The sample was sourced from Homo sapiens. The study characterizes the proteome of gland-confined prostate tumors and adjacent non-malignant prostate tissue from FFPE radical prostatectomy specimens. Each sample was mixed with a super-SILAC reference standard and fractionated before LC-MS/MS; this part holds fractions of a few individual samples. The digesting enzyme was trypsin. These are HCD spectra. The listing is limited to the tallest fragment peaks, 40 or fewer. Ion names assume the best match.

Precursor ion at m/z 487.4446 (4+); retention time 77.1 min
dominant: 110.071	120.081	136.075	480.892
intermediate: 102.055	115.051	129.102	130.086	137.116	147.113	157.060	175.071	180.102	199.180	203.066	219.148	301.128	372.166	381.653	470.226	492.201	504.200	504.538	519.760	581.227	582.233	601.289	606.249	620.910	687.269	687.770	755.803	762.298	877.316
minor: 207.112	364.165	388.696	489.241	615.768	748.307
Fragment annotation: 147.113 (y1), 364.165 (y3), 762.298 (y6), 381.653 (y6 2+), 877.316 (y7), 581.227 (y9 2+), 687.269 (y11 2+), 755.803 (y12 2+), 504.200 (y12 3+), 582.233 (y14 3+), 203.066 (b2), 129.102 (y1-H2O), 130.086 (y1-NH3), 175.071 (a2), 301.128 (YH internal), 372.166 (AYH internal), 110.071 (imm(H)), 120.081 (imm(F)), 136.075 (imm(Y)), 504.538 (y12 3+ isotope), 687.770 (y11 2+ isotope)
Candidate: SDAYHPDHFN(+0.98)C(+57.02)THC(+57.02)GK (near certain)
PTMs: deamidation on N10, carbamidomethylation on C11 and carbamidomethylation on C14
Formula: C81H111N25O28S2
Calculated monoisotopic mass: 1945.7472 Da
Error: +1.1 ppm
Taxon: Homo sapiens